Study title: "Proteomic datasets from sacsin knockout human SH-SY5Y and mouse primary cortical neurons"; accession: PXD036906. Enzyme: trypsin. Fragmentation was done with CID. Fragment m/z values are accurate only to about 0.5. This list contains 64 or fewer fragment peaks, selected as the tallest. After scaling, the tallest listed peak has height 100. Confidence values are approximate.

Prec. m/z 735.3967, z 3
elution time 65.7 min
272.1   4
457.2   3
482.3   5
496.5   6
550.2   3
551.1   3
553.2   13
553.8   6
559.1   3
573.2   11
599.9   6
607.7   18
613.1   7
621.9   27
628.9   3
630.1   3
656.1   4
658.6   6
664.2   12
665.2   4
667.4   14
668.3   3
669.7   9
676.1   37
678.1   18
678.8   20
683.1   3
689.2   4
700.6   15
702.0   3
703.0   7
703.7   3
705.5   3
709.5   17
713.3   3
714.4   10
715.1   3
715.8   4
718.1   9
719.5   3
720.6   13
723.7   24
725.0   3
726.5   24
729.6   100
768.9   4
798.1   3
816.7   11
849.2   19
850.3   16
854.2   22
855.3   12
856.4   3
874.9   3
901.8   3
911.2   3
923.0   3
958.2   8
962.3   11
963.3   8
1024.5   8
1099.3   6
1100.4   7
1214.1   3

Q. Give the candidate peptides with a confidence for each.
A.
1. [+229.1629]-LNGPQDHNHLLYSTIPR (confident, 99%)

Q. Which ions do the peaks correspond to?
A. 272.1 y2, 457.2 b2, 550.2 y9++, 553.2 b8++, 573.2 y5, 621.9 b9++, 669.7 b10-NH3++ or b10-H2O++, 676.1 y11++, 678.1 b10++, 718.1 y6-H2O, 816.7 b12++, 849.2 y7, 854.2 b6, 855.3 b6 13C, 962.3 y8, 963.3 y8 13C, 1099.3 y9

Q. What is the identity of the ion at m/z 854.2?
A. The peak at m/z 854.2 comes from b6, that is, the first 6 residues (LNGPQD), charge 1+.

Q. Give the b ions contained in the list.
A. b2, b6, b8, b9, b10 and b12.

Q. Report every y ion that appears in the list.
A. y2, y5, y7, y8, y9 and y11.